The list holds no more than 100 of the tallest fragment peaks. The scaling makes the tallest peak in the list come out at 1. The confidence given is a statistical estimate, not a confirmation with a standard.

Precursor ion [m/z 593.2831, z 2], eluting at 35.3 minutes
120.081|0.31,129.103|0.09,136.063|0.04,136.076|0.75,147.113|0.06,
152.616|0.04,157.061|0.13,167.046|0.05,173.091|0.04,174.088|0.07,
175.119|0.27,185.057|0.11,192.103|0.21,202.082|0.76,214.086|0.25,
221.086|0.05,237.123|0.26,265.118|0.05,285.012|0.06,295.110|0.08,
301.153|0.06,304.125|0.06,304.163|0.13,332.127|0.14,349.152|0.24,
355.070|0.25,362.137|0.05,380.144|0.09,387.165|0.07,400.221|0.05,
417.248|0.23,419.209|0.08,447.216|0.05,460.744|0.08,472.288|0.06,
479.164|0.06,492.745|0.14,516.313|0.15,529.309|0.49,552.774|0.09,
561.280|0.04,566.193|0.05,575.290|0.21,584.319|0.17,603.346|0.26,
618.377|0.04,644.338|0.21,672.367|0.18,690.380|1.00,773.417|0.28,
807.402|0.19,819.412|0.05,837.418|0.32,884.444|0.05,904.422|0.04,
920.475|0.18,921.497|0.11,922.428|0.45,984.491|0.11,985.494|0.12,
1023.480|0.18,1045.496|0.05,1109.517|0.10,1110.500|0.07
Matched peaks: 175.119 [y1 +R], 304.163 [y2 +E], 417.248 [y3 +I], 516.313 [y4 +V], 603.346 [y5 +S], 690.380 [y6 +S], 837.418 [y7 +M[+15.9949]], 419.209 [y7²⁺], 984.491 [y8 +F], 492.745 [y8²⁺], 202.082 [b2 +SN], 349.152 [b3 +F], 400.221 [y3-NH3], 672.367 [y6-H2O], 773.417 [y7-CH4SO], 819.412 [y7-H2O], 460.744 [y8-CH4SO²⁺], 185.057 [b2-NH3], 332.127 [b3-NH3], 479.164 [b4-NH3], 566.193 [b5-NH3], 174.088 [a2], 561.280 [prec-CH4SO²⁺], 295.110 [int. FM[+15.9949]], 120.081 [imm F], 985.494 [y8 13C]
Top candidate: SNFM[+15.9949]SSVIER [99%]
Chemical formula: C49H80N14O18S | Theoretical neutral mass: 1184.5496 Da | Matched intensity: 50% | Taxon: Aspergillus oryzae | Order taken from the database: S1-N2
Likely interfering peptide: YTDYDGPSIR, 2+, precursor 593.77. Ions: 265.118 [b2], 380.144 [b3], 472.288 [y4], 529.309 [y5], 644.338 [y6], 807.402 [y7], 922.428 [y8], 1023.480 [y9]

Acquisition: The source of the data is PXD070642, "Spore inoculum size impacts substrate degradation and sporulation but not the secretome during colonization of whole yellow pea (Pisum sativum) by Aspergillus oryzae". Organisms in this study: Lathyrus oleraceus and Aspergillus oryzae RIB40. Sample conditions: material: aqueous extract of colonized pea; time: 7 days; medium: whole yellow pea (solid-state fermentation). The peptides come from proteins digested with trypsin. The measurements were made on Orbitrap Exploris 480.